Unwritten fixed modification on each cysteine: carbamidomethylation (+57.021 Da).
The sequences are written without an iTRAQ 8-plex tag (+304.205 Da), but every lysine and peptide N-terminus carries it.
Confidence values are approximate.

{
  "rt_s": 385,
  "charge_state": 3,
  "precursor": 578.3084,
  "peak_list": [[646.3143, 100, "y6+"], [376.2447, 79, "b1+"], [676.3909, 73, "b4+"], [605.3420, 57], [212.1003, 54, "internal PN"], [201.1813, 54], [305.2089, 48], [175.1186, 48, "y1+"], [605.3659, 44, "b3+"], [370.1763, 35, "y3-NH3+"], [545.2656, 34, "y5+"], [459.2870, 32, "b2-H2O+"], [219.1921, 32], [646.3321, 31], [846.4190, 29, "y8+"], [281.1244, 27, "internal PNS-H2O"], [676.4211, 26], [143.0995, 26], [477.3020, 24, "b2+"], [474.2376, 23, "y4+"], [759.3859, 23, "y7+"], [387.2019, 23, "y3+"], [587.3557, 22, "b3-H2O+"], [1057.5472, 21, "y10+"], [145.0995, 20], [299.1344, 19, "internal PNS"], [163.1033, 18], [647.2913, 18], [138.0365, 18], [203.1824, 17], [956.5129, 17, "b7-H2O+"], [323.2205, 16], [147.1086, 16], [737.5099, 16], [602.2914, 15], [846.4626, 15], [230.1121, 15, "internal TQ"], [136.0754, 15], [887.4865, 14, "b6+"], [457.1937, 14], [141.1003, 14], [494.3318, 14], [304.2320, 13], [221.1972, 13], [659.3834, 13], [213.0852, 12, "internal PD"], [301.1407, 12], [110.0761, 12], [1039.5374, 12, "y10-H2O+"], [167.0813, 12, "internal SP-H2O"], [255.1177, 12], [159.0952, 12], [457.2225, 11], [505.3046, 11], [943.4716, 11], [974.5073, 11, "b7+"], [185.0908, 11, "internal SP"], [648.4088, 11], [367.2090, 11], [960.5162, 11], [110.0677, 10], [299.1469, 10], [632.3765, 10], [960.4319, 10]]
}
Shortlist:
* ATQAPNSITASPDR - very high, 99%
Formula: C65[13C]7H121N22[15N]O26
Mass error: -1.4 ppm
Intensity explained: 54%
Cleavages seen: 11 of 13
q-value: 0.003
Protein's organism: Arachis hypogaea
Measured neutral mass: 1731.903 Da
Cleavage: one end was not made by the enzyme

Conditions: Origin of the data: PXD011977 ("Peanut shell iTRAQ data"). Sampled organism(s): Arachis hypogaea. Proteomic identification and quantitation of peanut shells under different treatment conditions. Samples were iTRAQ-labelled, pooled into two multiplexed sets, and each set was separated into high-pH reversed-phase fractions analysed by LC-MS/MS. Conditions of this sample: run type: fraction series; material: shell; extract: high-pH reversed-phase peptide fraction; itraq channels: mixed treatment conditions. Protein cleavage by trypsin. Spectrometer: TripleTOF 5600.